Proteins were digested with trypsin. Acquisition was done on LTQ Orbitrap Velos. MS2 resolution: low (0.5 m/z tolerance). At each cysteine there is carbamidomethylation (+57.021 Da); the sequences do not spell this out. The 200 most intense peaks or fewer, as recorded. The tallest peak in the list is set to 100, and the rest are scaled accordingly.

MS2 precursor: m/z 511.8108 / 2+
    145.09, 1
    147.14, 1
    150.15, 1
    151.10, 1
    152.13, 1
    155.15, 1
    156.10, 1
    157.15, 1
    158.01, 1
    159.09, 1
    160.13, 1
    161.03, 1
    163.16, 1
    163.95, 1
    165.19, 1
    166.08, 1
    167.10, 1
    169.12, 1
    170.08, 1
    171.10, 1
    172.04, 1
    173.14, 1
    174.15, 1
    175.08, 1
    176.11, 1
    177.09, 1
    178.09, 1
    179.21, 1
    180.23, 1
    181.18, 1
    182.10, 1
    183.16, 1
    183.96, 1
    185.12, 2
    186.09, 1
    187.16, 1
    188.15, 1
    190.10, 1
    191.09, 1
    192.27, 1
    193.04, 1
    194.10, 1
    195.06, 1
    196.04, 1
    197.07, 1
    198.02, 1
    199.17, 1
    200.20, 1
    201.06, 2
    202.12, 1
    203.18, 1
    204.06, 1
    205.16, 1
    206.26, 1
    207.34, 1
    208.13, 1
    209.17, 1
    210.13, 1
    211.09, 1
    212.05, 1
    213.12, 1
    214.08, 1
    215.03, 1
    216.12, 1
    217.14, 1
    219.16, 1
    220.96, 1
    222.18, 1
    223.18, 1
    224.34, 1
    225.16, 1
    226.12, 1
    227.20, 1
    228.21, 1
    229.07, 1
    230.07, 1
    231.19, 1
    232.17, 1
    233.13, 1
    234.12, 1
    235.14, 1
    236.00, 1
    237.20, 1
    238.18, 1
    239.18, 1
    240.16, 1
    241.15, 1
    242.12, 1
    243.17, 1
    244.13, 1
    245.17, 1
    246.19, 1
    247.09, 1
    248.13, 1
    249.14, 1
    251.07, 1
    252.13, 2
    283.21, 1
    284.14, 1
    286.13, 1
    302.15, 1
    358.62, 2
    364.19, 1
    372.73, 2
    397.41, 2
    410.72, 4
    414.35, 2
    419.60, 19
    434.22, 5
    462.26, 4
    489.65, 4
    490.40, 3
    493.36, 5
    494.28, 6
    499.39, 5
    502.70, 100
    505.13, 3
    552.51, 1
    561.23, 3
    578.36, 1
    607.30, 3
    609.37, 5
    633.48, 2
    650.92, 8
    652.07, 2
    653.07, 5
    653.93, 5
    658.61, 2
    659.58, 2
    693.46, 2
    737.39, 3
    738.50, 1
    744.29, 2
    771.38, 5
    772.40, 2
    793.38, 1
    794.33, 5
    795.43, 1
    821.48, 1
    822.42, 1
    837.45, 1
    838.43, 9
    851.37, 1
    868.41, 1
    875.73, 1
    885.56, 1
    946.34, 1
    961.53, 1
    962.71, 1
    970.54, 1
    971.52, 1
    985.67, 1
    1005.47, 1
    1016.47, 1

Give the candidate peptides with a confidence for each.
ALTQFPLPK[+8.0142]
ID confidence: 0.99

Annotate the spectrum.
- 502.70: precursor-18^2+
- 419.60: y7^2+
- 838.43: y7
- 609.37: y5
- 771.38: b7
- 410.72: y7-18^2+
- 462.26: y4
- 737.39: y6
- 561.23: b5
- 772.40: b7 13C
- 252.13: y2
- 738.50: y6 13C

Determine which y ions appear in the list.
y2, y4, y5, y6 and y7.

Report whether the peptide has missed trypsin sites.
None present.